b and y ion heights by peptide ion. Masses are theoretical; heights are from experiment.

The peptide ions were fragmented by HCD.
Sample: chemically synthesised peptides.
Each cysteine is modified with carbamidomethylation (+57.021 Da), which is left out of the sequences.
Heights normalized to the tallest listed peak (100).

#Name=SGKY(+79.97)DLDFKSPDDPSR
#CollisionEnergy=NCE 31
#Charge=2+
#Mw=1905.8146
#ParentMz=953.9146
175.119: 8 y1
273.156: 1 b3
359.204: 100 y3
474.231: 18 y4
516.185: 10 b4
589.258: 1 y5
631.212: 13 b5
686.310: 35 y6
744.296: 11 b6
773.342: 36 y7
817.840: 4 y13²⁺
859.323: 23 b7
881.888: 2 y14²⁺
901.437: 16 y8
1006.392: 12 b8
1048.506: 27 y9
1134.487: 14 b9
1163.533: 17 y10
1221.519: 7 b10
1276.617: 9 y11
1391.644: 6 y12
1433.599: 8 b12
1548.625: 20 b13

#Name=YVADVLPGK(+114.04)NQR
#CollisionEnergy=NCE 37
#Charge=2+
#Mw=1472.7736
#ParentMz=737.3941
175.119: 4 y1
263.139: 21 b2
303.178: 1 y2
334.176: 4 b3
407.220: 10 y6²⁺
417.220: 3 y3
449.203: 14 b4
463.762: 1 y7²⁺
548.271: 3 b5
659.358: 2 y4
716.380: 7 y5
813.433: 100 y6
926.517: 26 y7
1025.585: 14 y8
1140.612: 8 y9
1211.649: 21 y10

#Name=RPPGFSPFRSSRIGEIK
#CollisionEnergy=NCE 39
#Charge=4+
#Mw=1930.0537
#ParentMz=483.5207
147.113: 56 y1
254.161: 8 b2
260.197: 26 y2
268.164: 1 y7³⁺
321.672: 5 b6²⁺
370.198: 1 b7²⁺
389.239: 1 y3
408.235: 25 b4
445.259: 2 y8²⁺
446.261: 3 y4
458.246: 8 b12³⁺
514.948: 8 b14³⁺
521.783: 3 b9²⁺
557.962: 100 b15³⁺
559.345: 1 y5
559.974: 5 y15³⁺
565.299: 1 b10²⁺
592.325: 2 y16³⁺
595.657: 9 b16³⁺
608.815: 2 b11²⁺
642.336: 13 b6
645.370: 7 y11²⁺
688.886: 4 y12²⁺
743.407: 1 b13²⁺
790.931: 8 y14²⁺
802.478: 2 y7
836.439: 2 b15²⁺
839.457: 9 y15²⁺
889.510: 2 y8

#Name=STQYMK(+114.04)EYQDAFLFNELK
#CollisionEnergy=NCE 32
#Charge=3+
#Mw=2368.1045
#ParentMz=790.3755
147.113: 27 y1
189.087: 29 b2
260.197: 30 y2
317.146: 25 b3
389.239: 14 y3
455.755: 3 y7²⁺
480.209: 27 b4
503.282: 45 y4
611.249: 9 b5
650.351: 100 y5
763.435: 91 y6
853.387: 9 b6
879.938: 11 y13²⁺
910.503: 94 y7
945.459: 8 y14²⁺
981.540: 49 y8
1026.990: 4 y15²⁺
1096.567: 72 y9
1224.626: 27 y10
1387.689: 26 y11
1516.732: 21 y12

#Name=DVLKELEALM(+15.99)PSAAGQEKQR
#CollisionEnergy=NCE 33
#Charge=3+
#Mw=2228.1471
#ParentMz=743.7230
175.119: 16 y1
215.103: 37 b2
303.178: 9 y2
328.187: 8 b3
373.201: 6 y6²⁺
408.720: 9 y7²⁺
414.229: 2 b7²⁺
431.272: 13 y3
444.238: 9 y8²⁺
449.748: 8 b8²⁺
456.282: 3 b4
487.754: 6 y9²⁺
506.290: 3 b9²⁺
536.281: 49 y10²⁺
560.315: 9 y4
579.807: 2 b10²⁺
585.324: 11 b5
609.798: 9 y11²⁺
688.374: 7 y5
698.408: 9 b6
701.859: 2 y13²⁺
745.395: 43 y6
816.432: 39 y7
822.922: 2 y15²⁺
827.451: 15 b7
887.469: 29 y8
898.488: 40 b8
951.491: 2 y17²⁺
974.501: 16 y9
1011.572: 19 b9
1071.554: 100 y10
1158.608: 4 b10
1218.590: 3 y11

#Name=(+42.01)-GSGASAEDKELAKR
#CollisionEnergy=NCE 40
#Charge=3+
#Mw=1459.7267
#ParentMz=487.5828
175.119: 100 y1
187.071: 18 b2
187.629: 1 y3²⁺
244.093: 43 b3
244.171: 4 y4²⁺
303.214: 22 y2
308.692: 1 y5²⁺
315.130: 8 b4
372.740: 28 y6²⁺
374.251: 55 y3
402.162: 1 b5
430.253: 24 y7²⁺
487.335: 76 y4
494.775: 15 y8²⁺
530.293: 27 y9²⁺
573.809: 40 y10²⁺
609.328: 13 y11²⁺
616.378: 71 y5
637.839: 14 y12²⁺
681.355: 2 y13²⁺
744.473: 37 y6
859.500: 37 y7
988.542: 24 y8
1059.579: 10 y9
1146.611: 5 y10